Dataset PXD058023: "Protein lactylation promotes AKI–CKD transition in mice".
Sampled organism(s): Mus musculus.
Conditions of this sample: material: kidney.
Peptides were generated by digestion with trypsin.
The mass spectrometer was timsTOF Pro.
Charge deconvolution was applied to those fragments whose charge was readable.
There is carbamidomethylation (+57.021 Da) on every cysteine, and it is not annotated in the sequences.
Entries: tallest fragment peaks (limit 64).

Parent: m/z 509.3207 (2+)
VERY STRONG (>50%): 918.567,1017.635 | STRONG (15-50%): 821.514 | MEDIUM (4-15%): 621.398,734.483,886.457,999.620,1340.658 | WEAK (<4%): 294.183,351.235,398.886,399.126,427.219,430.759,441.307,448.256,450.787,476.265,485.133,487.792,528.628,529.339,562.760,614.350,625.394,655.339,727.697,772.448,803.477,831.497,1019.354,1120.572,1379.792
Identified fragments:
- y(2), 294.183
- LIK[hydroxyisobutyryl] internal, 441.307
- y(7)-H2O 2+, 450.787
- y(4), 621.398
- PSLIK[hydroxyisobutyryl] internal, 625.394
- y(5), 734.483
- y(6), 821.514
- y(7), 918.567
- prec, 1017.635
Best match: VPSLIK[hydroxyisobutyryl]FK (80%); VPSLIKFK[hydroxyisobutyryl] (10%)
Same sequence; the site is what is uncertain.
Protein match: Zinc fingers and homeoboxes protein 1 (Zhx1, P70121)
Species: Mus musculus
Measured neutral mass: 1016.627 Da